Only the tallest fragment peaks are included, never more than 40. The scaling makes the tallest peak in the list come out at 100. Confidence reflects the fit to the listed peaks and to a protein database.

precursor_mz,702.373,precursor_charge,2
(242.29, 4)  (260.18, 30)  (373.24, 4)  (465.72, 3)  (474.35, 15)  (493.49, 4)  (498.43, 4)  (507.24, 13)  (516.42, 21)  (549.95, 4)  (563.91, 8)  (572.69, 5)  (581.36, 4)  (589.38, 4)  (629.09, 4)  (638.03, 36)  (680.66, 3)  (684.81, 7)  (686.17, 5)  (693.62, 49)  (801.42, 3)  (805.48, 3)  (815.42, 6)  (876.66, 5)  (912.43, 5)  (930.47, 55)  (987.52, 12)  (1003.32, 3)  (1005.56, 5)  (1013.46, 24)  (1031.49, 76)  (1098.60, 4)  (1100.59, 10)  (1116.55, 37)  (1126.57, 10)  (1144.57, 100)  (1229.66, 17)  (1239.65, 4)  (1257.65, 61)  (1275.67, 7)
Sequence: ELREASEDTILK
Confidence: 99%
Molecular formula: C59H102N16O23; Backbone bonds with an ion: 8 of 11; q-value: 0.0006; Protein match: ATP synthase F(0) complex subunit e, mitochondrial (ATP5ME, A0A6J0SB83); Residues whose order the peaks leave open: L2-R3, E4-A5, S6-E7
Ion assignments: 260.18 y_2, 373.24 y_3, 474.35 y_4, 589.38 y_5, 805.48 y_7, 1005.56 y_9, 638.03 y_11^2, 815.42 b_7, 930.47 b_8, 465.72 b_8^2, 1031.49 b_9, 516.42 b_9^2, 1144.57 b_10, 1257.65 b_11, 242.29 y_2-18, 987.52 y_9-18, 912.43 b_8-18, 1013.46 b_9-18, 507.24 b_9-18^2, 1126.57 b_10-18, 563.91 b_10-18^2, 1239.65 b_11-18, 1116.55 a_10, 1229.66 a_11, 693.62 prec-18^2

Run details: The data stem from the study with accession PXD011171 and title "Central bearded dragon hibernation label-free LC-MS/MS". Sample from Pogona vitticeps. The study profiles transcriptome and proteome changes across the hibernation season in a reptile, the central bearded dragon. Brain, heart and skeletal muscle were taken from three male animals per time point; proteomics compared late hibernation with 2 months post-arousal using label-free quantification. Protease for the digest: trypsin. Mass spectrometer used: Orbitrap Fusion Lumos. The fragment scans are low resolution (about ±0.5 m/z).